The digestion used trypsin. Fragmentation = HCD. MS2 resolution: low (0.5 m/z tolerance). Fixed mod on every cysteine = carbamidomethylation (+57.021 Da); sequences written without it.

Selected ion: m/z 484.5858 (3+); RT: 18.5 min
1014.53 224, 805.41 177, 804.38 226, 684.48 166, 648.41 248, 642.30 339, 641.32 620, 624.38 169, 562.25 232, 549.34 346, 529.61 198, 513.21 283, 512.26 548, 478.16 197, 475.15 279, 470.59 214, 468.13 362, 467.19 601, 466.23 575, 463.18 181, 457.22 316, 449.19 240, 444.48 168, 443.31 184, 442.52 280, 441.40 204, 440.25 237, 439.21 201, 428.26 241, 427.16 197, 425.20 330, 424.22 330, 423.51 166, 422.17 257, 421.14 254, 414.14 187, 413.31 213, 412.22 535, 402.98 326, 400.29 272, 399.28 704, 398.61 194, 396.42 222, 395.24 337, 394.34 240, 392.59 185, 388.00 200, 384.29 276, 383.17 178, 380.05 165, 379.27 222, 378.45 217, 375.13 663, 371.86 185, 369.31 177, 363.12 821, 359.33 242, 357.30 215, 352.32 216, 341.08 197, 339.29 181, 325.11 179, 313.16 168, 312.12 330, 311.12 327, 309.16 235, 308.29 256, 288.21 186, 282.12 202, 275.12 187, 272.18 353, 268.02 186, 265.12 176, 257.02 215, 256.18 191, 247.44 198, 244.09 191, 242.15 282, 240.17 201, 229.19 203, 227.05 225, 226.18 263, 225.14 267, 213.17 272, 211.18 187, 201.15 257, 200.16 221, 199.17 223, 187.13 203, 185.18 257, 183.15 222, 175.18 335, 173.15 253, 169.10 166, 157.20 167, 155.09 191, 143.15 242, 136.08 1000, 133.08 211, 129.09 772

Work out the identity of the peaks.
m/z 175.18: y1
m/z 312.12: y2
m/z 399.28: y3
m/z 512.26: y4
m/z 641.32: y5
m/z 804.38: y6
m/z 402.98: y6^2+
m/z 308.29: b3
m/z 395.24: b4
m/z 549.34: b6
m/z 275.12: b6^2+
m/z 648.41: b7
m/z 624.38: y5-NH3
m/z 143.15: a2
m/z 136.08: imm(Y)
m/z 642.30: y5 isotope

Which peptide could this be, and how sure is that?
AVHSPGVYELSHR
Confidence: confident, 99%
Other contenders: none

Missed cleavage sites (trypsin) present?
No missed sites.

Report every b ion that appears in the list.
b3, b4, b6 and b7.